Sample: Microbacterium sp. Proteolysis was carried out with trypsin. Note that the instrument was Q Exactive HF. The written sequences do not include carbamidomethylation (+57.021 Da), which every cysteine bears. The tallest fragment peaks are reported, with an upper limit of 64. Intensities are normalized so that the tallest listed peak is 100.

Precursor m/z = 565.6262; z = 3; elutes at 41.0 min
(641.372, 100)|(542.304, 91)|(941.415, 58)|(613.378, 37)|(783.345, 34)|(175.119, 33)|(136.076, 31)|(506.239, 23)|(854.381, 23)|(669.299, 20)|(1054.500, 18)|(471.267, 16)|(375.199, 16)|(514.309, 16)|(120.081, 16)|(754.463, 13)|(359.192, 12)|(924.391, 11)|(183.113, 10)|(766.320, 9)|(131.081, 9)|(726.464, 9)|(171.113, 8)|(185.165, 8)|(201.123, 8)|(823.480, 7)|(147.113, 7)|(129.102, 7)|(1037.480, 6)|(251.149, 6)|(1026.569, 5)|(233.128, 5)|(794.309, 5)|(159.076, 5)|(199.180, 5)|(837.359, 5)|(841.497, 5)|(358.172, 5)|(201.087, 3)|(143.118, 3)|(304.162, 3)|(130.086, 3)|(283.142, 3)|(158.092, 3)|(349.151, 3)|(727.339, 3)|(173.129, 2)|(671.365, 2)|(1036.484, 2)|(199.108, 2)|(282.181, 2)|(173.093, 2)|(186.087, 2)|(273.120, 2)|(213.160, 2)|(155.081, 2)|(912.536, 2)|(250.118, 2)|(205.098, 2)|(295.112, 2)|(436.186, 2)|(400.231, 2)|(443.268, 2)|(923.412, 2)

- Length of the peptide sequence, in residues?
  A total of 16 residues.

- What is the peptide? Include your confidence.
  {"RATAAAVLSANYMAER": "secure, 99%"}

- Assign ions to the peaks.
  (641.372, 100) b(7)|(542.304, 91) b(6)|(941.415, 58) y(8)|(613.378, 37) a(7)|(783.345, 34) y(6)|(175.119, 33) y(1)|(136.076, 31) immonium Y|(506.239, 23) y(4)|(854.381, 23) y(7)|(669.299, 20) y(5)|(1054.500, 18) y(9)|(471.267, 16) b(5)|(375.199, 16) y(3)|(514.309, 16) a(6)|(120.081, 16) unassigned|(754.463, 13) b(8)|(359.192, 12) unassigned|(924.391, 11) y(8)-17|(183.113, 10) internal LS-18|(766.320, 9) y(6)-17|(131.081, 9) internal SA-28|(726.464, 9) a(8)|(171.113, 8) internal AV|(185.165, 8) internal VL-28|(201.123, 8) internal LS|(823.480, 7) b(9)-18|(147.113, 7) unassigned|(129.102, 7) unassigned|(1037.480, 6) y(9)-17|(251.149, 6) unassigned|(1026.569, 5) b(11)|(233.128, 5) unassigned|(794.309, 5) unassigned|(159.076, 5) internal SA|(199.180, 5) unassigned|(837.359, 5) y(7)-17|(841.497, 5) unassigned|(358.172, 5) y(3)-17|(201.087, 3) internal AE|(143.118, 3) internal AV-28|(304.162, 3) y(2)|(130.086, 3) unassigned|(283.142, 3) unassigned|(158.092, 3) y(1)-17|(349.151, 3) internal ANY|(727.339, 3) unassigned|(173.129, 2) internal LS-28|(671.365, 2) unassigned|(1036.484, 2) y(9)-18|(199.108, 2) unassigned|(282.181, 2) unassigned|(173.093, 2) internal AT|(186.087, 2) internal AN|(273.120, 2) internal SAN|(213.160, 2) internal VL|(155.081, 2) internal AT-18|(912.536, 2) unassigned|(250.118, 2) unassigned|(205.098, 2) unassigned|(295.112, 2) internal YM|(436.186, 2) internal SANY|(400.231, 2) b(4)|(443.268, 2) unassigned|(923.412, 2) y(8)-18